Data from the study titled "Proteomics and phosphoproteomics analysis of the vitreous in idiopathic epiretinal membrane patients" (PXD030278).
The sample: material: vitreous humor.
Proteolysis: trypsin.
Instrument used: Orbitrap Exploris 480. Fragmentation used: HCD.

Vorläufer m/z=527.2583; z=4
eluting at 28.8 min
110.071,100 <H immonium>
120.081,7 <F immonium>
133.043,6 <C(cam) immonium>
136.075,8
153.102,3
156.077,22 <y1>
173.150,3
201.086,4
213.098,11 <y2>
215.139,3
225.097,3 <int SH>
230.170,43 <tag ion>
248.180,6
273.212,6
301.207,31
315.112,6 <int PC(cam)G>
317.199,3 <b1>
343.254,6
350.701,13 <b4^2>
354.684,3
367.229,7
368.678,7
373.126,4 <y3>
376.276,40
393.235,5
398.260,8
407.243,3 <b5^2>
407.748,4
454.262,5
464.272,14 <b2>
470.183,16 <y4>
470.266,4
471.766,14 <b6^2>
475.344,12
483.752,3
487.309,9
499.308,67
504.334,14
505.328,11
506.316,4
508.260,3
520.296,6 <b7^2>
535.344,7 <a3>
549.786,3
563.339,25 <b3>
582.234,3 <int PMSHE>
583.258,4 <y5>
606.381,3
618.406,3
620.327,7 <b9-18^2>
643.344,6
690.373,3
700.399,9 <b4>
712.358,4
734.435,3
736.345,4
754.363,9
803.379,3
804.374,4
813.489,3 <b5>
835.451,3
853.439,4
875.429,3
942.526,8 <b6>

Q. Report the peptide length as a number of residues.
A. Length: 16 residues.

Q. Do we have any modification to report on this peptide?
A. Yes, modified as follows: a TMT 6/10/11-plex tag on the N-terminus and carbamidomethylation on C14.

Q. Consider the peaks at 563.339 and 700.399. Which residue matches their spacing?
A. The difference is 137.060, which corresponds to histidine (H), residue mass 137.059.

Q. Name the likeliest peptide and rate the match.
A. (tmt)-SFVHLEPMSHELPC(cam)GH
Estimated probability: 99%

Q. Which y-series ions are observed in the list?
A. y1, y2, y3, y4 and y5.

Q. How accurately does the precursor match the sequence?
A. The m/z calculates to 527.2579, so the error is +0.7 ppm.